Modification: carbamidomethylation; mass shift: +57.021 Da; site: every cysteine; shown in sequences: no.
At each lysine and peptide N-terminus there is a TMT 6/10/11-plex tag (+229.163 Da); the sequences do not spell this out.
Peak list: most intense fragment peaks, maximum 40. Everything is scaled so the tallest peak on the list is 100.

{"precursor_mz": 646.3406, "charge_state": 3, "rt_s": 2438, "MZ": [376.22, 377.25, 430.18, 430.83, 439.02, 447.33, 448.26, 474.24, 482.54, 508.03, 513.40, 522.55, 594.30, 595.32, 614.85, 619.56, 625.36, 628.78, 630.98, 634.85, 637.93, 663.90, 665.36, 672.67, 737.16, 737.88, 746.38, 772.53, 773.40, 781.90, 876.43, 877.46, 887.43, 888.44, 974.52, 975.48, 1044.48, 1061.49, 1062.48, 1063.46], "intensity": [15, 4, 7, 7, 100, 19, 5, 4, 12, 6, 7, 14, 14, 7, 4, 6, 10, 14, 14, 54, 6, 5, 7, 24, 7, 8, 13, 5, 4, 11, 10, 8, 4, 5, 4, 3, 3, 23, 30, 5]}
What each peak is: 376.22 y1 +K, 447.33 y2 +A, 594.30 y3 +M(ox), 665.36 y4 +A, 876.43 y6 +PN, 439.02 y6 2+, 482.54 y7 2+ +S, 513.40 b3 +IAV, 887.43 b7, 974.52 b8 +S, 1061.49 b9 +S, 672.67 b12 2+ +PNA, 377.25 y1 13C, 448.26 y2 13C, 595.32 y3 13C
Sequence: IAVGSDDSSPNAM(ox)AK (prob. 0.99)
Modified residues: oxidation on M13 | Theoretical neutral mass: 1935.9977 Da | Matched intensity: 50% | Bonds covered: 8 of 14 | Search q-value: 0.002 | Observed mass: 1936.000 Da | Cleavage: one end was not made by the enzyme | Stretches of unproven order: I1-V3, G4-D7, P10-N11

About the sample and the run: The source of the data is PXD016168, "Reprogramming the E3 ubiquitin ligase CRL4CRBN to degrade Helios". Origin (species): Homo sapiens. Experimental condition: run type: fraction series; strain: Jurkat; material: cells; health: T-cell acute lymphoblastic leukemia cell line; time: 4 hours; tmt channels: vehicle (DMSO) x3, ALV1 1 µM, ALV2 1 µM; fraction: 6. Peptides were generated by digestion with trypsin. Fragment spectra were generated by CID and measured on Orbitrap Fusion Lumos. MS2 resolution: low (0.5 m/z tolerance).